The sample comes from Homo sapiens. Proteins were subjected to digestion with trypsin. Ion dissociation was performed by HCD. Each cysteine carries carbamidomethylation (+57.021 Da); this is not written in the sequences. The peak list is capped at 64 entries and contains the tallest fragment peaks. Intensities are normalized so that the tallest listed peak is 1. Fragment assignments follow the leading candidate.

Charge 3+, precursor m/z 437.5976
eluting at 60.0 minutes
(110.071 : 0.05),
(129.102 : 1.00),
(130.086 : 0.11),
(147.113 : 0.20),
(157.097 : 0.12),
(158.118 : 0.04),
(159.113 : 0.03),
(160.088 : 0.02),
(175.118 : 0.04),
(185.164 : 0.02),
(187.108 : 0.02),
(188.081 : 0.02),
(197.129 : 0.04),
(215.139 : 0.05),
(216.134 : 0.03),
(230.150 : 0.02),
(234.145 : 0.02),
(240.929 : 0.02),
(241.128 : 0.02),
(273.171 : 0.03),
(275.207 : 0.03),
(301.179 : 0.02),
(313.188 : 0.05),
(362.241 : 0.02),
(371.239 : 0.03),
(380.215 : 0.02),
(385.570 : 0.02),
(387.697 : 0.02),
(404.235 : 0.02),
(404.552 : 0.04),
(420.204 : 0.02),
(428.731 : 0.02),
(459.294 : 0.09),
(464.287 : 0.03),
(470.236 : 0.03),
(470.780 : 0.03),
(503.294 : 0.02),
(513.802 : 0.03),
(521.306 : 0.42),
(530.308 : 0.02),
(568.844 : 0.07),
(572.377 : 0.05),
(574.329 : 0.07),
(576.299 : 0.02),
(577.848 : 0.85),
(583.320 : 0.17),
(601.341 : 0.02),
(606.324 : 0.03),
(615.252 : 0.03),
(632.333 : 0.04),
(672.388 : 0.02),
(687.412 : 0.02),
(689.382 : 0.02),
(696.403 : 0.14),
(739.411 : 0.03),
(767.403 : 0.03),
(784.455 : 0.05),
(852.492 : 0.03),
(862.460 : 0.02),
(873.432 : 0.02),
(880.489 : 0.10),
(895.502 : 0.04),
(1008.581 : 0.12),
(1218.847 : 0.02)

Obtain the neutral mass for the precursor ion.
1309.771 Da, obtained as 3 × (m/z − 1.00728).

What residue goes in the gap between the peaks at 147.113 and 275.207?
The distance between the peaks is 128.094, which fits the residue mass of lysine (K), 128.095.

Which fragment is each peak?
mz,ion
147.113,y1+
275.207,y2+
362.241,y3+
459.294,y4+
230.150,y4++
572.377,y5+
784.455,y7+
470.780,y8++
521.306,y9++
577.848,y10++
385.570,y10+++
157.097,b2+
739.411,b7+
852.492,b8+
130.086,y1-NH3+
568.844,y10-H2O++
574.329,b11-NH3++
129.102,a2+
197.129,int. IT-H2O
215.139,int. IT
216.134,int. SK
313.188,int. PSK
371.239,int. ITR
470.236,int. TRPD

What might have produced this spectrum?
- GVITRPDLPSKK	0.99